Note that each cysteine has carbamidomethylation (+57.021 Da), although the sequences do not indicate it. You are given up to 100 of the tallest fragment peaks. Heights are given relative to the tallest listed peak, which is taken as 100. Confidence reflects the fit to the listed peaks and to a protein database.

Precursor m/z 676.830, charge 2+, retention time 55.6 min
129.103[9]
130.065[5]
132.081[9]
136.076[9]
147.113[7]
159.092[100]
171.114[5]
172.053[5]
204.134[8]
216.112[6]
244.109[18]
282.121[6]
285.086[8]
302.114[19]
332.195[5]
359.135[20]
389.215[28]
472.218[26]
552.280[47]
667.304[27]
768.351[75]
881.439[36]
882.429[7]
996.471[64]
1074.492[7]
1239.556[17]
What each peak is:
147.113: y1
204.134: y2
332.195: y3
389.215: y4
552.280: y5
667.304: y6
768.351: y7
881.439: y8
996.471: y9
1239.556: y11
171.114: b2
472.218: b4
129.103: y1-H2O
216.112: int(GW-CO)
244.109: int(GW)
302.114: int(WD)
359.135: int(GWD)
136.076: immonium Y
159.092: immonium W
Top candidate: LGWDITDYGQGK, probability 99%
PTMs: none; Elemental formula: C61H89N15O20; Source protein: D-lyxose ketol-isomerase (BruAb1_1455, Q57C51); Protein positions: 51-62; Protein's organism: Brucella abortus; Stretches of unproven order: none

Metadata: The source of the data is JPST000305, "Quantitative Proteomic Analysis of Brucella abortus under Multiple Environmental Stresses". Source organism: Brucella abortus. Experimental condition: strain: 104-M; material: cells. Digestion of the proteins employed trypsin. Measured on Q Exactive.